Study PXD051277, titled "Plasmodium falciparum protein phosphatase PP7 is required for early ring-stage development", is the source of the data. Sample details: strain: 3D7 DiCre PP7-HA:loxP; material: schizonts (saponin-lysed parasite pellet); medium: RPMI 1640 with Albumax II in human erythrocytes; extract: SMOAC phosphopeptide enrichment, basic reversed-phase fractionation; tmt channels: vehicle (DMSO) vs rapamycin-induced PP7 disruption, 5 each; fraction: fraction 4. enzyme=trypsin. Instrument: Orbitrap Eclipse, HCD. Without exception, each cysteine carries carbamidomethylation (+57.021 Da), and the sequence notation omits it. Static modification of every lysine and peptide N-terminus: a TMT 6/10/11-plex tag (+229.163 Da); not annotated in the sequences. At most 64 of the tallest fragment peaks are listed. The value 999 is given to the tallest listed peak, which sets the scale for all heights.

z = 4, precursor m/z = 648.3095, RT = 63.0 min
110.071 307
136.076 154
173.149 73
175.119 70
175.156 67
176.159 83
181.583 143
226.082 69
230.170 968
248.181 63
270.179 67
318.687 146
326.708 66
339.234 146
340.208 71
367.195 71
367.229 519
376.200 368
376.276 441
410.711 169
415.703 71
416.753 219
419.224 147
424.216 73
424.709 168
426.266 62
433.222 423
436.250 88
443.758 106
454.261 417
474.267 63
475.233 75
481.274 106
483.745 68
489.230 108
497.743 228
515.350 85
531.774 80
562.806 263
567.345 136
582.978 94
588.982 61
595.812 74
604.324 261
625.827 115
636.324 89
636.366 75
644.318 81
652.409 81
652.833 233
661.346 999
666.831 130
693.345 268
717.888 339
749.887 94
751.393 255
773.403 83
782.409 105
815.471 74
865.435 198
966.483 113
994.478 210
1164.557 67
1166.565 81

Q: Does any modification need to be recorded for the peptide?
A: Modified: yes (phosphorylation on S4 and oxidation on M10).

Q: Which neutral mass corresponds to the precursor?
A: First m/z − 1.00728, then × 4: 2589.209 Da.

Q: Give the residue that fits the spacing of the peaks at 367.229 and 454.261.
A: The match is serine (S): gap 87.032, residue mass 87.032.

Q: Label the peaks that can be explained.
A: 376.276 is y1, 416.753 is y4^2+, 481.274 is y5^2+, 562.806 is y6^2+, 636.324 is y7^2+, 693.345 is y8^2+, 749.887 is y9^2+, 367.229 is b1, 454.261 is b2, 567.345 is b3, 515.350 is y2-NH3, 652.409 is y3-NH3, 326.708 is y3-NH3^2+, 815.471 is y4-NH3, 604.324 is y7-CH4SO^2+, 661.346 is y8-CH4SO^2+, 717.888 is y9-CH4SO^2+, 436.250 is b2-H2O, 636.366 is b4-H3PO4, 318.687 is b4-H3PO4^2+, 751.393 is b5-H3PO4, 376.200 is b5-H3PO4^2+, 865.435 is b6-H3PO4, 433.222 is b6-H3PO4^2+, 994.478 is b7-H3PO4, 497.743 is b7-H3PO4^2+, 339.234 is a1, 426.266 is a2, 110.071 is H immonium, 136.076 is Y immonium, 230.170 is tag ion

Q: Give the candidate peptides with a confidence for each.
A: HSLS[+79.9663]DNEINM[+15.9949]YEYHRK
Estimated confidence: near certain

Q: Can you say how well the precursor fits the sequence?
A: 0.0 ppm, based on a calculated m/z of 648.3095.

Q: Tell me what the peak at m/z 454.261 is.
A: The annotation at m/z 454.261 is b2, which stands for the first 2 residues (HS), charge 1+.

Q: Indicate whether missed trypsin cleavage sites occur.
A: Yes, 1: after R15.